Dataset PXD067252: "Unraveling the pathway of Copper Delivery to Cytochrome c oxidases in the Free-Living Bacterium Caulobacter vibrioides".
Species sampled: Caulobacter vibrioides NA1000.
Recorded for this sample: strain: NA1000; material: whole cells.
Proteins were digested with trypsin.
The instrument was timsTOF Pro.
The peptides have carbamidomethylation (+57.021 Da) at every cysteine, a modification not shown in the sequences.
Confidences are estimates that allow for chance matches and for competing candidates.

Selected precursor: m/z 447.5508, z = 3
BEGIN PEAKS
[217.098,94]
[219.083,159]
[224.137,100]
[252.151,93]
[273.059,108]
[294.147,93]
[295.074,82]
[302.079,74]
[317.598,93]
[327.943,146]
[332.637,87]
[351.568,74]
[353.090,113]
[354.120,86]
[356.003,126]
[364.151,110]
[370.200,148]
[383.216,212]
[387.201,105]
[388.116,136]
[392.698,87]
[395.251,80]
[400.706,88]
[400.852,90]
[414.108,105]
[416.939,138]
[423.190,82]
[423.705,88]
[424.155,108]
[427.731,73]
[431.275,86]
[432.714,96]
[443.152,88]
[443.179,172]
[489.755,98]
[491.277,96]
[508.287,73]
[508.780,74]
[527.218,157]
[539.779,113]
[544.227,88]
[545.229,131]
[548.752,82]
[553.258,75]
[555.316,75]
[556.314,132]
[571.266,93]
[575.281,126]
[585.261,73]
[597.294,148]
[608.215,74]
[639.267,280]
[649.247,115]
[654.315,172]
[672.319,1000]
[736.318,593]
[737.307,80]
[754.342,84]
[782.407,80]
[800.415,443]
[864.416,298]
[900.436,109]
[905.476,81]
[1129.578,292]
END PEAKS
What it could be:
1) FDTIKPSEEM(+15.99)K (0.99)
Modified residues: oxidation on M10
Molecular formula: C58H93N13O21S
Calculated mass: 1339.6330 Da
Protein match: TonB-dependent receptor (CCNA_02048, A0A0H3C9P0)
Location: 165-175
Precursor neutral mass: 1339.631 Da
Residues whose order the peaks leave open: S7-E8, M10-K11
Assigned peaks:
294.147,y2
364.151,b3
423.190,y3
423.705,y7-H2O²⁺
432.714,y7²⁺
443.179,internal-PSEE
539.779,y9²⁺
597.294,y10²⁺
639.267,y5
672.319,y6-CH4SO
736.318,y6
800.415,y7-CH4SO
864.416,y7
900.436,b8-H2O
1129.578,y10-CH4SO